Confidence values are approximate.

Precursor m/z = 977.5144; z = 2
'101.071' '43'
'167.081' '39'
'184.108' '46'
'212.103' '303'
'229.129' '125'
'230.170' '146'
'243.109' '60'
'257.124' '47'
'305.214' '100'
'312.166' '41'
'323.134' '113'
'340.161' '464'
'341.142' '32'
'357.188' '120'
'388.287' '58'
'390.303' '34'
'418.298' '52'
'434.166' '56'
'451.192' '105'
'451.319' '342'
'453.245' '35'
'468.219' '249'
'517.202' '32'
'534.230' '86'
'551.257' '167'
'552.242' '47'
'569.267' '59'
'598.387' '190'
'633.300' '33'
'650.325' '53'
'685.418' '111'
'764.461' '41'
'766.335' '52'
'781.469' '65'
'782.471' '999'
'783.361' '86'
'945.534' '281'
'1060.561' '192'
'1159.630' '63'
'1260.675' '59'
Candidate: [+42.0106]-ALPNQQTVDYPSFK[+304.2071] (high, 99%)
Formula: C83[13C]7H137N19[15N]2O27
Calculated monoisotopic mass: 1953.0168 Da
Mass error: -1.3 ppm
Matched intensity: 73%
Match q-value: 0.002
Measured neutral mass: 1953.014 Da
Fragment matches:
782.47,y(4)
340.16,int PNQ
451.32,y(1)
212.10,int PN
945.53,y(5)
468.22,int PNQQ
1060.56,y(6)
598.39,y(2)
229.13,int QQ-28
685.42,y(3)
305.21,whole tag
1159.63,y(7)
243.11,int NQ
1260.68,y(8)
569.27,int PNQQT
257.12,int QQ
184.11,int PN-28
101.07,imm. Q
764.46,y(4)-18
453.25,int LPNQ

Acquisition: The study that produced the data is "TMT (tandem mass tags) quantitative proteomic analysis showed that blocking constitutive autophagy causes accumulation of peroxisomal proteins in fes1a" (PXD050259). In terms of species, the sample is from Arabidopsis thaliana. Conditions of this sample: material: seedlings; medium: MS solid medium. The enzyme used for digestion was trypsin. Fragmentation: HCD; instrument: Q Exactive HF.